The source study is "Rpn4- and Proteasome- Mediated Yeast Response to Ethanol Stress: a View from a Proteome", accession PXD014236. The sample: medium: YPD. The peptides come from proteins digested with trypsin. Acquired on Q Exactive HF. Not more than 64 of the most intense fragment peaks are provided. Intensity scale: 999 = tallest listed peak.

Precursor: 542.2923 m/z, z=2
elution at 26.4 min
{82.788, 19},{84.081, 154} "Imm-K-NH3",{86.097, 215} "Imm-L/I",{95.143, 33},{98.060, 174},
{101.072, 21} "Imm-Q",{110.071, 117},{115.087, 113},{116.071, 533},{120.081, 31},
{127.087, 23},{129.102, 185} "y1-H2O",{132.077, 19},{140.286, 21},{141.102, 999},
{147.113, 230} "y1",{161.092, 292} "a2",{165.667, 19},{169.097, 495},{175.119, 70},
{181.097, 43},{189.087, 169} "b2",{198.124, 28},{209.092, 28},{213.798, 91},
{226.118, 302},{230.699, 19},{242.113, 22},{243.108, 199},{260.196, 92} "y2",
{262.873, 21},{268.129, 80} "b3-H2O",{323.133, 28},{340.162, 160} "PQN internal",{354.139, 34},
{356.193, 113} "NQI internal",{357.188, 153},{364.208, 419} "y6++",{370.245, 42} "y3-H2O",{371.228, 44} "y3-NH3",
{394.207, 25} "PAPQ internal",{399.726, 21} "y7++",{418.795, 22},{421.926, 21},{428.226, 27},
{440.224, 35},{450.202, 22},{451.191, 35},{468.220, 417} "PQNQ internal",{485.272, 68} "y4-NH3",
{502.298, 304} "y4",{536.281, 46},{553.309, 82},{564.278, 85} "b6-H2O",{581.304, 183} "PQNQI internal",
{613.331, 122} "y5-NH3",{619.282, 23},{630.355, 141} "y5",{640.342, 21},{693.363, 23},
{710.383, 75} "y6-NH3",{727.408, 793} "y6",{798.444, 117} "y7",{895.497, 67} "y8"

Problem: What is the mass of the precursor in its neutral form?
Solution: Subtract 1.00728 from the m/z and multiply the result by 2: 1082.570 Da.

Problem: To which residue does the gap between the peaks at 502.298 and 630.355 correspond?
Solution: Gap: 128.057 | Match: glutamine (Q) | Residue mass: 128.059

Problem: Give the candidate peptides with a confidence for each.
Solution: STPAPQNQIK (secure, 99%)

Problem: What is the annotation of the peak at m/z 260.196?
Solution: The signal at m/z 260.196 is annotated y2: the last 2 residues (IK), charge 1+.

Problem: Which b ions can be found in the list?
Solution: b2.

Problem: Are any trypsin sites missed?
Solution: Zero.